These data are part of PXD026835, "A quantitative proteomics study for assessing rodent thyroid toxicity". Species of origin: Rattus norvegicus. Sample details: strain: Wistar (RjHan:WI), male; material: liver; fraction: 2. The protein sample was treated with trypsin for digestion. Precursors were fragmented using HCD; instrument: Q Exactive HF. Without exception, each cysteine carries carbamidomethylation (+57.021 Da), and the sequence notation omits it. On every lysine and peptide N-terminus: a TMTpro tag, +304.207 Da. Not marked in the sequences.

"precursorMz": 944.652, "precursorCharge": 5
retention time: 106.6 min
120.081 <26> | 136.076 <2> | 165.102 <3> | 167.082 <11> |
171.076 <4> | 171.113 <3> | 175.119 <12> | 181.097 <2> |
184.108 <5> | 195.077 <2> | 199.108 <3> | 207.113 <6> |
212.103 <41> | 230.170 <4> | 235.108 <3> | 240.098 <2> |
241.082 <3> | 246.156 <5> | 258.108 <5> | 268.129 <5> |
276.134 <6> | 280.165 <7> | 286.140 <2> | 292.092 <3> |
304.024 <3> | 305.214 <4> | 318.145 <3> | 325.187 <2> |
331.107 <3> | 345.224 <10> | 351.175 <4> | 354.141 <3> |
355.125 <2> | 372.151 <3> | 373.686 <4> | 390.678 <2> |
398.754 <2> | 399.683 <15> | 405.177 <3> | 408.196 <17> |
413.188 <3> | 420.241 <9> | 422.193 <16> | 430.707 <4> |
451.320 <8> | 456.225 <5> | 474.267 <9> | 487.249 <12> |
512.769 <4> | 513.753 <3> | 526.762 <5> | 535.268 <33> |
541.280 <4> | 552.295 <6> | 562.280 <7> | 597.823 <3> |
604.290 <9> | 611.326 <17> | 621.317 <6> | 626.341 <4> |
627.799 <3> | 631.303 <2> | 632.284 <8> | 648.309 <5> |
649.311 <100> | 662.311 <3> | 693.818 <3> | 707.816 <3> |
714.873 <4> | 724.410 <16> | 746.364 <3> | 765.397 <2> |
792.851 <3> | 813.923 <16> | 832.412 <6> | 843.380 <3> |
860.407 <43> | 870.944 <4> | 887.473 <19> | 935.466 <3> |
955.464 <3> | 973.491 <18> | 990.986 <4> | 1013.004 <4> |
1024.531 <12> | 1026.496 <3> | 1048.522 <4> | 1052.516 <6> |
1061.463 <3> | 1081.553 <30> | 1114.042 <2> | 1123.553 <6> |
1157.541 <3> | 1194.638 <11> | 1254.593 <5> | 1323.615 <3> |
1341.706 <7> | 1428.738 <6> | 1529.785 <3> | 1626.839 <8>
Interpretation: DDNPNLPPFQRPEAEAMCTSFQENPTSFLGHYLHEVAR
Estimated probability: 99%
Molecular formula: C201[13C]7H309N55[15N]2O65S2 | Calculated monoisotopic mass: 4718.2243 Da | Backbone bonds with an ion: 25 of 37 | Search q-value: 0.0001 | Protein: Albumin (Alb, P02770) | Residues: 131-168 | Organism: Rattus norvegicus | Order taken from the database: P7-E15, C18-Q22
Identified fragments:
ion	m/z
imm F	120.081
imm Y	136.076
internal-LG	171.113
y1	175.119
internal-PT-H2O	181.097
internal-NP-CO	184.108
internal-PT	199.108
internal-SF-CO	207.113
internal-NP	212.103
internal-SF	235.108
internal-QE-H2O	240.098
y2	246.156
internal-QE	258.108
internal-PTS-H2O	268.129
internal-FQ	276.134
internal-PTS	286.140
intact tag	305.214
internal-PNL	325.187
y3	345.224
internal-QEN-H2O	354.141
internal-QEN	372.151
internal-FQE	405.177
b1	420.241
y4	474.267
y8²⁺	512.769
b2	535.268
y9²⁺	541.280
y10²⁺	597.823
y5	611.326
a3	621.317
internal-PPFQR	626.341
b3-H2O	631.303
b3-NH3	632.284
b3	649.311
y12²⁺	714.873
y6	724.410
b4	746.364
y13²⁺	765.397
y14²⁺	813.923
a5	832.412
b5-NH3	843.380
b5	860.407
y15²⁺	870.944
y7	887.473
y16²⁺	935.466
b6	973.491
y17-NH3²⁺	990.986
b15²⁺	1013.004
y8	1024.531
b16²⁺	1048.522
y9	1081.553
b17²⁺	1114.042
y10	1194.638
y11	1341.706
y12	1428.738
y13	1529.785
y14	1626.839